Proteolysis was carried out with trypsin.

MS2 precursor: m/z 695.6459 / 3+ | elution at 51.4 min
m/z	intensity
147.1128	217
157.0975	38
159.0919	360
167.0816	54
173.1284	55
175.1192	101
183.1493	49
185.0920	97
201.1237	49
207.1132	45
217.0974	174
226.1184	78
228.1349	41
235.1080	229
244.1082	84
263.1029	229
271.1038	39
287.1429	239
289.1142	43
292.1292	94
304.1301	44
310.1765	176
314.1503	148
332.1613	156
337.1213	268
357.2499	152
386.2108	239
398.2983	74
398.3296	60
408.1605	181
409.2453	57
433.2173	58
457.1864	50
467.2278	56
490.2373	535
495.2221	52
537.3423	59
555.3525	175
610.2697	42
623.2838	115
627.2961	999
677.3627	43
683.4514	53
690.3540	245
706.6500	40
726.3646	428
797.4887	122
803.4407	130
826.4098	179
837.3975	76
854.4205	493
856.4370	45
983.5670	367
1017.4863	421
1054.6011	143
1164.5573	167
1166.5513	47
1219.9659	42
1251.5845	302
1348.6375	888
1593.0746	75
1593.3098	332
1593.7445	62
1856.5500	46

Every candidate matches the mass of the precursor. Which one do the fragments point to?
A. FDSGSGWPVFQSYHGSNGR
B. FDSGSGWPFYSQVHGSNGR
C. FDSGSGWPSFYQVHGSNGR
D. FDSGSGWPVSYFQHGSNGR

C, that is, FDSGSGWPSFYQVHGSNGR.

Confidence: 99%
Ion assignments: {"157.0975": "internal-PS-CO", "159.0919": "Imm-W", "167.0816": "internal-PS-H2O", "175.1192": "y(1)", "185.0920": "internal-PS", "228.1349": "internal-QV", "235.1080": "a(2)", "244.1082": "internal-GW", "263.1029": "b(2)", "289.1142": "internal-SGSG", "292.1292": "internal-YQ", "314.1503": "y(6)++", "332.1613": "internal-PSF", "433.2173": "y(4)", "490.2373": "y(5)", "495.2221": "internal-PSFY", "610.2697": "y(6)-NH3", "623.2838": "internal-PSFYQ", "627.2961": "y(6)", "726.3646": "y(7)", "837.3975": "y(8)-NH3", "854.4205": "y(8)", "1017.4863": "y(9)", "1164.5573": "y(10)", "1251.5845": "y(11)", "1348.6375": "y(12)"}